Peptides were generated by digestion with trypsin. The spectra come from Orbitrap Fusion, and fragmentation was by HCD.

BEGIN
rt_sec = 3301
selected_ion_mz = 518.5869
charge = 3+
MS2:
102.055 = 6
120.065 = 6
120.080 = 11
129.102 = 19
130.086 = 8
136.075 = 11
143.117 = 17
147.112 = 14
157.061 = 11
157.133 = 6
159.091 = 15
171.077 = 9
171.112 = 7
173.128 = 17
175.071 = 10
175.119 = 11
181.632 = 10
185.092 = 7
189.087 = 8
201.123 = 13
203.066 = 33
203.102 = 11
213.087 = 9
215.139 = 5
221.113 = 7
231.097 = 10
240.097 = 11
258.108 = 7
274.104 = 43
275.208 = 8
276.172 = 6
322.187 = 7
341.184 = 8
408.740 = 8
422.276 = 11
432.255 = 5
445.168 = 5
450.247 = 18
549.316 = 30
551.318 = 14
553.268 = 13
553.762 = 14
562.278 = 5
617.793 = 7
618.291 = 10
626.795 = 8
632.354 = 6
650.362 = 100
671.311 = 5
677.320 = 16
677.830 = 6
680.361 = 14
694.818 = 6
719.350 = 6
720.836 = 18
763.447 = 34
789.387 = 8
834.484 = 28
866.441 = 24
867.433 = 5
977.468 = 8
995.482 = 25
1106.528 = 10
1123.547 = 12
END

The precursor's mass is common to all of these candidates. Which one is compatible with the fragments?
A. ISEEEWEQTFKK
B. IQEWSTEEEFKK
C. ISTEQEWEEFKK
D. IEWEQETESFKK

C

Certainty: 99%
Peak annotations: y7+ (995.482) | y6+ (866.441) | y1-H2O+ (129.102) | y11++ (720.836) | a2+ (173.128) | y10++ (677.320) | imm(W) (159.091) | y4+ (551.318) | y8-NH3++ (553.762) | y5+ (680.361) | y1+ (147.112) | y8-H2O++ (553.268) | b2+ (201.123) | y8+ (1123.547) | imm(F) (120.080) | y3+ (422.276) | y9-H2O++ 13C (618.291) | y7-H2O+ (977.468) | y9++ (626.795) | y1-NH3+ (130.086) | y2+ (275.208) | y9-H2O++ (617.793) | imm(E) (102.055) | y8++ (562.278) | int(EWE) (445.168)
Likely co-fragmented peptide: SDALTVQFR (2+), giving y1+ (175.119) | b2+ (203.066) | b3+ (274.104) | y2+ (322.187) | y3+ (450.247) | y4+ (549.316) | y5+ (650.362) | y6+ (763.447) | y7+ (834.484)